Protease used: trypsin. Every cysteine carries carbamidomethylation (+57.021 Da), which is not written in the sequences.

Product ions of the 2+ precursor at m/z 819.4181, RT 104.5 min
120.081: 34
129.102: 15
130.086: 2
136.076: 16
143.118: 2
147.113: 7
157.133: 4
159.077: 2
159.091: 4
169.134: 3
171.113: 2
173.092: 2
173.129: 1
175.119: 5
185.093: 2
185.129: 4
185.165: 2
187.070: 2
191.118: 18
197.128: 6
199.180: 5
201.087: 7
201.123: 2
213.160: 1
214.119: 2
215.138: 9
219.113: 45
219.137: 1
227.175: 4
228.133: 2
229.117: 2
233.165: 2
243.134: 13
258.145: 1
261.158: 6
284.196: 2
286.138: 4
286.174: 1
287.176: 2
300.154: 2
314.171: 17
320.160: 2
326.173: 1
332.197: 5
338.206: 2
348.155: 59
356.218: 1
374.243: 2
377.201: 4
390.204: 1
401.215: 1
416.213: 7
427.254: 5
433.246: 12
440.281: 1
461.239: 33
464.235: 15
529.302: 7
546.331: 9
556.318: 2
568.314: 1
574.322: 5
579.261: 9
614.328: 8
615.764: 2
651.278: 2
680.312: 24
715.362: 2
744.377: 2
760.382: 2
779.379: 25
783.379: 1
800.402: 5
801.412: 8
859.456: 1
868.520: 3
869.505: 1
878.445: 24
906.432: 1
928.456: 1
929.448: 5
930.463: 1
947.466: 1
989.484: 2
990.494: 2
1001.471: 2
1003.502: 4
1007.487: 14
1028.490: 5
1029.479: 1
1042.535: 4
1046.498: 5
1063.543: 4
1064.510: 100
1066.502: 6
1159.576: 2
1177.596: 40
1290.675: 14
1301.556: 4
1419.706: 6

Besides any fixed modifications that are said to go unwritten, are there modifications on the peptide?
No, nothing to report.

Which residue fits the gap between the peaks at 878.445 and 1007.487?
The gap is 129.042, which matches glutamate (E), residue mass 129.043.

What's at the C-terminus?
Lysine (K).

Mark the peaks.
y10 1064.510
b3 348.155
b2 219.113
y11 1177.596
imm. F 120.081
b4 461.239
y7 779.379
y6 680.312
y8 878.445
a2 191.118
internal AEL 314.171
y1-18 129.102
y4 464.235
y12 1290.675
y9 1007.487
internal EL 243.134
a4 433.246
a5 546.331
y5 579.261
internal EL-28 215.138
internal AE 201.087
y1 147.113
y13 1419.706
internal LL-28 199.180
b5 574.322
internal AELL 427.254
y10-18 1046.498
y3 377.201
internal LL 227.175
internal GEV 286.138
a3 320.160
y1-17 130.086
internal VT 201.123
internal EV 229.117
internal LLG 284.196
internal GE-28 159.077
y9-18+i 990.494
internal LGE 300.154
y9-18 989.484
internal ELL-18 338.206
internal LG 171.113
b7 760.382
internal GE 187.070
y11-18 1159.576
internal AE-28 173.092
b5-18 556.318
internal LG-28 143.118
b8 859.456
internal VT-28 173.129
y2-18 258.145
internal ELL 356.218

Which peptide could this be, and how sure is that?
{"FAELLGEVVTDSTEK": "near certain, 99%"}

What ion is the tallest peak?
Ion y10 is the peak at m/z 1064.510: the last 10 residues (GEVVTDSTEK), charge 1+.

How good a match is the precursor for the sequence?
Theory gives m/z 819.4171; the error is then +1.3 ppm.